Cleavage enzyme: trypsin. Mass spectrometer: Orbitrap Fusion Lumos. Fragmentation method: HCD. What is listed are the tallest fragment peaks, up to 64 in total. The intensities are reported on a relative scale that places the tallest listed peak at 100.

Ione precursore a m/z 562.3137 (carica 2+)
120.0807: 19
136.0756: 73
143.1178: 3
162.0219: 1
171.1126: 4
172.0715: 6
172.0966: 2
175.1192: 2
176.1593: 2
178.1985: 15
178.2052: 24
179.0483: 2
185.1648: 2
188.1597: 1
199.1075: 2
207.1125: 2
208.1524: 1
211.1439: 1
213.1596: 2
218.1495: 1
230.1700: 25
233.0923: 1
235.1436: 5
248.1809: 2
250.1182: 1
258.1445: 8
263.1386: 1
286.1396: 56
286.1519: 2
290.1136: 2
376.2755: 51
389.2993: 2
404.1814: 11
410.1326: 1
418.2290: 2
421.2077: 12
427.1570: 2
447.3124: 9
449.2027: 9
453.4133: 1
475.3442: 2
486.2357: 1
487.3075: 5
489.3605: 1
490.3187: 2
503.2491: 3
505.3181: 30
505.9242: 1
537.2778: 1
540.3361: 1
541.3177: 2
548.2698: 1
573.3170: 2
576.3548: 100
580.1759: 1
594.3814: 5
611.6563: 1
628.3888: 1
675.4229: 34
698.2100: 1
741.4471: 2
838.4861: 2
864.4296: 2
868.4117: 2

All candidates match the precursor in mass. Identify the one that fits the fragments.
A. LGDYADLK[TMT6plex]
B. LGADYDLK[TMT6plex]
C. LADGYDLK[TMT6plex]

Which one? A, LGDYADLK[TMT6plex].

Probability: 90%
Peak assignments: 376.2755: y1; 489.3605: y2; 675.4229: y4; 838.4861: y5; 171.1126: b2; 286.1396: b3; 449.2027: b4; 143.1178: a2; 258.1445: a3; 421.2077: a4; 136.0756: imm. Y; 230.1700: tag ion